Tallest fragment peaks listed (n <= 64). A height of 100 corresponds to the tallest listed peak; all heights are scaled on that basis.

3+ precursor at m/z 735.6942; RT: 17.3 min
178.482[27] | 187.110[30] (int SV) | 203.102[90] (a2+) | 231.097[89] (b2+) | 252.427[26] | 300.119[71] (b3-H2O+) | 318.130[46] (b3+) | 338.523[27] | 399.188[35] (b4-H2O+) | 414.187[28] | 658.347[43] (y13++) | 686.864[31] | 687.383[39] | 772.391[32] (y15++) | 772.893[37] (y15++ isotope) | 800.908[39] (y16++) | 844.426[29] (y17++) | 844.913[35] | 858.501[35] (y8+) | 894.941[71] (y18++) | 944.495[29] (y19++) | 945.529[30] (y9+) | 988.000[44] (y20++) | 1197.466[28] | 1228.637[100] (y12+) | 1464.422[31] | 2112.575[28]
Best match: TESVTSGPMSPEGSPSKSPSKK - fairly confident
Monoisotopic mass: 2204.0631 Da
Precursor mass error: -1.0 ppm
Explained intensity: 74%
Cleavages seen: 10 of 21
Precursor neutral mass: 2204.061 Da

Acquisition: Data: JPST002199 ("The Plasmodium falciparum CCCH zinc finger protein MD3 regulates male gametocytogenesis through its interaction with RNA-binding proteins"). Enzymatic digestion was performed using trypsin. The spectra were recorded with HCD fragmentation.